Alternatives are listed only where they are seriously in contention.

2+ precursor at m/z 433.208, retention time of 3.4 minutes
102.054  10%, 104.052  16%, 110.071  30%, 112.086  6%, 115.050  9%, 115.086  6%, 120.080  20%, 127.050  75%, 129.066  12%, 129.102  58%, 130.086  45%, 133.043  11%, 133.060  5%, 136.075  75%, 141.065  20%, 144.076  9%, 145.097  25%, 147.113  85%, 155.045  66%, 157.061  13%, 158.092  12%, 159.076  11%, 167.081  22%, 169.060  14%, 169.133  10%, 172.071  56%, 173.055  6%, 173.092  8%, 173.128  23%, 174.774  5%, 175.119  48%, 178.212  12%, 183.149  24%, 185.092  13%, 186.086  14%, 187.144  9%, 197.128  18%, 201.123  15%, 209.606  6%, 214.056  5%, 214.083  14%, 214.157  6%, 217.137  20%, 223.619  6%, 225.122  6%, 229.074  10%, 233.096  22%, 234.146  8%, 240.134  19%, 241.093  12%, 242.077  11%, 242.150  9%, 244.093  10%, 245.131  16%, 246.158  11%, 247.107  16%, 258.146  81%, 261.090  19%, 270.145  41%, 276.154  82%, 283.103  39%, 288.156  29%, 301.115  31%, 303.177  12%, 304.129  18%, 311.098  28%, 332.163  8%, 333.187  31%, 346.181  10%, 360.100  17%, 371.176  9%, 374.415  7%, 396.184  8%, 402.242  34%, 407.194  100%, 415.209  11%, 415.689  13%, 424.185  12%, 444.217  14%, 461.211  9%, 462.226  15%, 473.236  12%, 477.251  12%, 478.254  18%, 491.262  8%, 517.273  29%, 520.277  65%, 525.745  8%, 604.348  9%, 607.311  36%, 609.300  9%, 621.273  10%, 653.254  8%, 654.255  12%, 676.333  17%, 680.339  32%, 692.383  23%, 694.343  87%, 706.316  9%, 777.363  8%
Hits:
1. GNSSLMEK 0.99
Modifications: none | Formula: C34H60N10O14S | Calculated monoisotopic mass: 864.4011 Da | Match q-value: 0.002 | Residues whose order the peaks leave open: G1-N2
Assigned peaks:
- imm(E), 102.054
- imm(M), 104.052
- y1-H2O, 129.102
- y1-NH3, 130.086
- a2, 144.076
- y1, 147.113
- b2-NH3, 155.045
- b2, 172.071
- b3-H2O, 241.093
- b3-NH3, 242.077
- y2-H2O, 258.146
- internal SSL-H2O, 270.145
- y2, 276.154
- internal SSL, 288.156
- internal SLM, 332.163
- y7-NH3^2, 396.184
- y3, 407.194
- y4, 520.277
- y5, 607.311
- y6-H2O, 676.333
- y6, 694.343

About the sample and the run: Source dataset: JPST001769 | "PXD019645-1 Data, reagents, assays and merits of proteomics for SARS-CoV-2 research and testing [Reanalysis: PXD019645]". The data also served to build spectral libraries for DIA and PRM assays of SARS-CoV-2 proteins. The proteins underwent trypsin digestion. The instrument in this experiment was Orbitrap Fusion Lumos.